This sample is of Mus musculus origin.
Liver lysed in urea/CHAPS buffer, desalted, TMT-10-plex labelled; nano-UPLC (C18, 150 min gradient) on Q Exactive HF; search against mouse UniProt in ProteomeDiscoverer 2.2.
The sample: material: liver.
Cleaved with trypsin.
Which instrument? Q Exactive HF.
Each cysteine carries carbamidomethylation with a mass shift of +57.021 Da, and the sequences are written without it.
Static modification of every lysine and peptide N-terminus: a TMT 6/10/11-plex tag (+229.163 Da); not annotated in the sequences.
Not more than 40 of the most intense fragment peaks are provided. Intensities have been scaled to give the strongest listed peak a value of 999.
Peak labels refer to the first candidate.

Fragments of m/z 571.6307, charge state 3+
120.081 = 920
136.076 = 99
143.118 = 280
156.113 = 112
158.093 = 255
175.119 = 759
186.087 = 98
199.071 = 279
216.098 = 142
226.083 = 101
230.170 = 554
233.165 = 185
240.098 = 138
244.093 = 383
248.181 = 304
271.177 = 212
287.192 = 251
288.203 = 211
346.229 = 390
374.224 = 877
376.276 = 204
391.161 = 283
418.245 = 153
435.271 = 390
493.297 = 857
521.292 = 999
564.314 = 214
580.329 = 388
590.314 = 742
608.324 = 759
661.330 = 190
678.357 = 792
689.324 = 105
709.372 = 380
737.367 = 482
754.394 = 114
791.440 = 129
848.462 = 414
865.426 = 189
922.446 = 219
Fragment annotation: 175.12 is y1 | 288.20 is y2 | 435.27 is y3 | 564.31 is y4 | 678.36 is y5 | 791.44 is y6 | 848.46 is y7 | 287.19 is b1 | 374.22 is b2 | 521.29 is b3 | 608.32 is b4 | 737.37 is b5 | 865.43 is b6 | 922.45 is b7 | 158.09 is y1-NH3 | 271.18 is y2-NH3 | 418.25 is y3-NH3 | 661.33 is y5-NH3 | 590.31 is b4-H2O | 346.23 is a2 | 493.30 is a3 | 580.33 is a4 | 709.37 is a5 | 186.09 is internal-QG | 216.10 is internal-NE-CO | 226.08 is internal-NE-H2O | 244.09 is internal-NE | 391.16 is internal-NEF | 120.08 is Imm-F | 230.17 is cleaved tag
Peptide: GSFSEQGINEFLR
Posterior probability: 99%
Mods: only the fixed ones
Elemental formula: C73[13C]4H118N19[15N]O24
Precursor error: -1.7 ppm
Cleavages seen: 12 of 12
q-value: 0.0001
Protein match: Protein disulfide-isomerase A6 (Pdia6, Q922R8)
Position in protein: 374-386
Organism: Mus musculus
Neutral mass: 1711.870 Da
Order not shown by the fragments: none